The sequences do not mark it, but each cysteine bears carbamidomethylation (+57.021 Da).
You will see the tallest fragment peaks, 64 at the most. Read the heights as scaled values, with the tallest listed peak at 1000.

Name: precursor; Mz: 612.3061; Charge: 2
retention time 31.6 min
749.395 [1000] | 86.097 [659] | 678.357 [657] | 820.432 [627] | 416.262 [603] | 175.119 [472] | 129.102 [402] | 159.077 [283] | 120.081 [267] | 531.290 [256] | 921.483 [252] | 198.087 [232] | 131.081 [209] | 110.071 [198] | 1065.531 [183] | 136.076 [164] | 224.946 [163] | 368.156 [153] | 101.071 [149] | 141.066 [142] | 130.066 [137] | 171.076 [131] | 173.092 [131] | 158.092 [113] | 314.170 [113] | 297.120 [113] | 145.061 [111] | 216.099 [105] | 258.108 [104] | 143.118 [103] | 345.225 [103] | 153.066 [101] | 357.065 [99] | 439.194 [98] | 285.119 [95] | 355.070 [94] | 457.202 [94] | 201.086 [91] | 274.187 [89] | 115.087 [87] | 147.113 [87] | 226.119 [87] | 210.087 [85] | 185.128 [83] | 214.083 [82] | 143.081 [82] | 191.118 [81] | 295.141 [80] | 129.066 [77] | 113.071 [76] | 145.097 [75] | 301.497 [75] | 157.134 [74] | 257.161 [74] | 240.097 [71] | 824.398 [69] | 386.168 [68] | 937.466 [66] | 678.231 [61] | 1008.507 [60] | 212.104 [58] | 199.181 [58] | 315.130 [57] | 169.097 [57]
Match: ASGSTAAFDAAVR (very high)
PTMs: none | Calculated mass: 1222.5942 Da | Error: +2.8 ppm | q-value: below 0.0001 | Residues the ladder does not order: A1-S2
Fragment assignments:
- 175.119: y1
- 274.187: y2
- 345.225: y3
- 416.262: y4
- 531.290: y5
- 678.357: y6
- 749.395: y7
- 820.432: y8
- 921.483: y9
- 1008.507: y10
- 1065.531: y11
- 159.077: b2
- 216.099: b3
- 158.092: y1-NH3
- 257.161: y2-NH3
- 141.066: b2-H2O
- 198.087: b3-H2O
- 285.119: b4-H2O
- 386.168: b5-H2O
- 457.202: b6-H2O
- 131.081: a2
- 115.087: AA-CO internal
- 143.081: AA internal
- 145.061: SG internal
- 145.097: TA-CO internal
- 173.092: TA internal
- 258.108: DAA internal
- 120.081: immonium F

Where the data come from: Organism of origin: Streptomyces peucetius subsp. caesius. The protease used was trypsin. The fragmentation method was HCD, and the measurements were made on Q Exactive HF.